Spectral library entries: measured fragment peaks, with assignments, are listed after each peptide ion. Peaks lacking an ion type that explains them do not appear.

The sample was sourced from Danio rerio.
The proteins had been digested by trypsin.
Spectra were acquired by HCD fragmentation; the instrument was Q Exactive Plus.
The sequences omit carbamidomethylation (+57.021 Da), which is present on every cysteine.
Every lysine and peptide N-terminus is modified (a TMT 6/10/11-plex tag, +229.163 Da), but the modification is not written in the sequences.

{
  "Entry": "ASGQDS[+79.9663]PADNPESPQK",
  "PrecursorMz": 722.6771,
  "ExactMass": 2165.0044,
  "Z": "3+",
  "masses": [601.387,688.419,757.368,301.196,914.515,376.276,227.103,1154.528,573.320,314.135,504.334,688.347,457.761,1040.484,344.713,199.108,230.170,448.756,817.462,1252.506,296.124,925.457,1138.461,335.708,799.451,445.261,1023.432,1028.554,388.240,284.124,292.684,487.308,545.324,212.103,398.168,1143.586,855.343,854.420,1235.483,341.147],
  "heights": [100,52,50,36,32,29,26,20,20,19,18,17,17,14,14,12,11,11,11,10,9,8,8,7,6,6,5,5,5,4,4,4,4,4,4,4,3,3,3,3],
  "ann": ["y3","y4","b6-H3PO4","y3 2+","y6","y1","internal-PE","b10-H3PO4","b4","internal-PES","y2","b5","y6 2+","b9-H3PO4","y4 2+","internal-PE-CO","intact tag","y6-H2O 2+","y5","b10","internal-PES-H2O","b8-H3PO4","b9","y4-H2O 2+","y5-H2O","b3","b8","y7","b2","internal-PAD","y3-NH3 2+","y2-NH3","a4","internal-NP","internal-PADN","y8","b6","b7-H3PO4","b10-NH3","internal-NPE"]
}
Certainty: confident, 99%

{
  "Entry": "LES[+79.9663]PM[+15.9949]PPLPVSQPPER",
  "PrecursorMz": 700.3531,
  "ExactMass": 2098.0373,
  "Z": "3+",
  "masses": [909.474,608.835,541.316,883.379,1216.663,308.195,498.264,785.403,1119.610,638.368,713.355,455.241,183.148,819.381,472.295,230.169,175.118,169.133,481.238,195.112,167.117,211.143,197.128,812.425,1022.559,343.252,639.292,315.258,673.351,245.094,560.310,626.321,405.248,412.216,1190.563,444.300],
  "heights": [100,93,54,41,31,26,24,23,21,19,18,17,14,12,12,11,11,11,10,10,9,8,7,7,7,7,5,5,4,3,3,3,3,3,2,2],
  "ann": ["y8","y11 2+","b3-H3PO4","b5","y11","internal-PPL","y4","b5-H3PO4","y10","b4-H3PO4","y6","y8 2+","internal-PL-CO","b5-CH4SO","b2","intact tag","y1","internal-PV-CO","y4-NH3","internal-PP","internal-PP-CO","internal-PL","internal-PV","y7","y9","b1","b3","a1","y12-H2O 2+","internal-PM[+15.9949]","y10 2+","y5","internal-PPLP","internal-PVSQ","b8","a2"]
}
Certainty: confident, 99%

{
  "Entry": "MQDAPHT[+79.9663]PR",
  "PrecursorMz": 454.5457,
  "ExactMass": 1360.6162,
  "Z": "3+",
  "masses": [272.171,604.294,175.119,110.071,675.331,230.170,112.087,589.318,492.267,158.092,361.209,496.743,344.152,355.208,489.267,295.163,246.637,421.885,255.145,101.071],
  "heights": [100,95,75,59,42,38,31,19,19,15,15,14,13,13,11,11,11,11,8,8],
  "ann": ["y2","b3","y1","immonium H","b4","intact tag","immonium R-NH3","y5-H3PO4","y4-H3PO4","y1-NH3","b1","b7-H3PO4 2+","y5 2+","y3-H3PO4","b2","y5-H3PO4 2+","y4-H3PO4 2+","precursor-H3PO4 3+","y2-NH3","immonium Q"]
}
Certainty: confident, 99%